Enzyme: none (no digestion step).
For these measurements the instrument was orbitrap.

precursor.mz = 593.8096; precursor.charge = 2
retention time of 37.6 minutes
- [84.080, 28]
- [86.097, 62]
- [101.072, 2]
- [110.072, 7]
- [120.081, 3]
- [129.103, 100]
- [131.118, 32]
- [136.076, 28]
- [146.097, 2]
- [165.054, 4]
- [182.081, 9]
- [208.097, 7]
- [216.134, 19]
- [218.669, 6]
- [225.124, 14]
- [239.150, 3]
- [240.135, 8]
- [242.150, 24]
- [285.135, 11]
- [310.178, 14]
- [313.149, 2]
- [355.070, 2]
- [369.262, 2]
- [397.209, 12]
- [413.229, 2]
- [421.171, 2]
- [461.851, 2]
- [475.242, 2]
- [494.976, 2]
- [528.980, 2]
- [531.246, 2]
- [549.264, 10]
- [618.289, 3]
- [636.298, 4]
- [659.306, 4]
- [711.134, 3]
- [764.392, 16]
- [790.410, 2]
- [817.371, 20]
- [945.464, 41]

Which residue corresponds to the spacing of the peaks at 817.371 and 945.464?
gap=128.093; residue=lysine (K); residue mass=128.095

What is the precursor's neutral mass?
From (m/z − 1.00728) × 2 we get 1185.605 Da.

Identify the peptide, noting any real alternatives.
LQKGTFDSKY
Reliability: secure, 99%

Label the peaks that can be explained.
* 84.080 = Imm-K-NH3
* 86.097 = Imm-L/I
* 101.072 = Imm-Q
* 120.081 = Imm-F
* 136.076 = Imm-Y
* 182.081 = y1
* 216.134 = internal SK
* 225.124 = b2-NH3
* 242.150 = b2
* 310.178 = y2
* 397.209 = y3
* 421.171 = internal GTFD
* 659.306 = y5
* 790.410 = b7
* 817.371 = y7
* 945.464 = y8

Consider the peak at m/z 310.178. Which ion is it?
The peak at m/z 310.178 comes from y2, that is, the last 2 residues (KY), charge 1+.